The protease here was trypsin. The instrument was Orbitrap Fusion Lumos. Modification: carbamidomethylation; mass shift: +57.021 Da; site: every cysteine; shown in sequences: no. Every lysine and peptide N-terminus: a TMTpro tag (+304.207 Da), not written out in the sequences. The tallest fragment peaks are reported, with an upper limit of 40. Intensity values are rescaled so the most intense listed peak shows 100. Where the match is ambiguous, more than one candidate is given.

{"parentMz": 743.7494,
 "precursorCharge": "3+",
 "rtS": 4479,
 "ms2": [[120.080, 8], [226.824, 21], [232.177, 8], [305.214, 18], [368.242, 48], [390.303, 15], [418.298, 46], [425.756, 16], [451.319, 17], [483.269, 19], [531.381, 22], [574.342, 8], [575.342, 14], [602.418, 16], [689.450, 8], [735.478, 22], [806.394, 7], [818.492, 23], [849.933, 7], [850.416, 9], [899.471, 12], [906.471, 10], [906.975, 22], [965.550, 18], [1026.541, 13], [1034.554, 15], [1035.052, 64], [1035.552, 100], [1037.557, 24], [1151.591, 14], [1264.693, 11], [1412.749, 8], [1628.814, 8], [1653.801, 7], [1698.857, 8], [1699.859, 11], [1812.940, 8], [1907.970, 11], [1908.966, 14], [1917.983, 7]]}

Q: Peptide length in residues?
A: Residue count: 14.

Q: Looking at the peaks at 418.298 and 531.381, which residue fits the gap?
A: A gap of 113.083 fits leucine or isoleucine (L/I), residue mass 113.084.

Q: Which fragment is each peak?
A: 451.32 y1 +K, 735.48 y3 +QR, 368.24 y3 2+, 425.76 y4 2+ +D, 483.27 y5 2+ +D, 1151.59 y7 +AD, 1698.86 y12, 849.93 y12 2+, 906.47 y13 2+ +I, 418.30 b1 +I, 531.38 b2 +I, 602.42 b3 +A, 689.45 b4 +S, 818.49 b5 +E, 390.30 a1, 120.08 imm F, 305.21 tag ion, 906.98 y13 2+ 13C, 1699.86 y12 13C

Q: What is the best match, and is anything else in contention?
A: IIASEFLADDDQRK
Estimated confidence: 0.99

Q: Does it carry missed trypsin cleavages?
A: Cleavage was missed after R13, for a total of 1.

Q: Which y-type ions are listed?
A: y1, y3, y4, y5, y7, y12 and y13.